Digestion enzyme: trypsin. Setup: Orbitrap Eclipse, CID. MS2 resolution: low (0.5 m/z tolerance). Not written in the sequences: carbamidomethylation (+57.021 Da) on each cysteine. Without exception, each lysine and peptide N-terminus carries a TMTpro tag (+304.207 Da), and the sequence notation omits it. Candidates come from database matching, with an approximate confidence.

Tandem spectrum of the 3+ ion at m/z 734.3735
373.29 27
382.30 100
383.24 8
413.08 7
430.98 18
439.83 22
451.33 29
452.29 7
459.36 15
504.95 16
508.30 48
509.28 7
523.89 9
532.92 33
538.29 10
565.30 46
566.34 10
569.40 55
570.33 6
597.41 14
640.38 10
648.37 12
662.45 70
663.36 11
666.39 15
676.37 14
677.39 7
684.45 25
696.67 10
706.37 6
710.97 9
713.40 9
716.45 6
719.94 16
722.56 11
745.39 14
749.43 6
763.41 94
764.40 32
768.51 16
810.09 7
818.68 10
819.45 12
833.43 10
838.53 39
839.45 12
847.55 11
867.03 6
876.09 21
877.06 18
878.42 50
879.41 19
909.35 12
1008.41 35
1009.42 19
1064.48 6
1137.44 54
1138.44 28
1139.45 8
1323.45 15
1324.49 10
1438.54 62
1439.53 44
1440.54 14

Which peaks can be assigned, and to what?
  451.33 y1 +K
  508.30 y2 +G
  565.30 y3 +G
  666.39 y4 +T
  763.41 y5 +P
  382.30 y5^2+
  878.42 y6 +D
  439.83 y6^2+
  1064.48 y7 +W
  532.92 y7^2+
  597.41 y8^2+ +E
  749.43 b4
  909.35 b5 +C
  1008.41 b6 +V
  1137.44 b7 +E
  569.40 b7^2+
  1323.45 b8 +W
  662.45 b8^2+
  1438.54 b9 +D
  719.94 b9^2+
  818.68 b11^2+ +PT
  847.55 b12^2+ +G
  876.09 b13^2+ +G
  745.39 y5-18
  523.89 y7-18^2+
  710.97 b9-18^2+
  810.09 b11-18^2+
  838.53 b12-18^2+
  867.03 b13-18^2+
  648.37 b3 or y4-18
  768.51 b10^2+ or y11-18^2+
  452.29 y1 13C
  509.28 y2 13C
  566.34 y3 13C
  764.40 y5 13C
  879.41 y6 13C
  1009.42 b6 13C
  1138.44 b7 13C
  1324.49 b8 13C
  1439.53 b9 13C

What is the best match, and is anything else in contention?
VEDTCVEWDPTGGK
Confidence: 99%

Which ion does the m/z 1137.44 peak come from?
The identity of the m/z 1137.44 peak is b7: the first 7 residues (VEDTCVE), charge 1+.

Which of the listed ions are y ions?
y1, y2, y3, y4, y5, y6, y7 and y8.

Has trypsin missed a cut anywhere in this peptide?
No site was missed.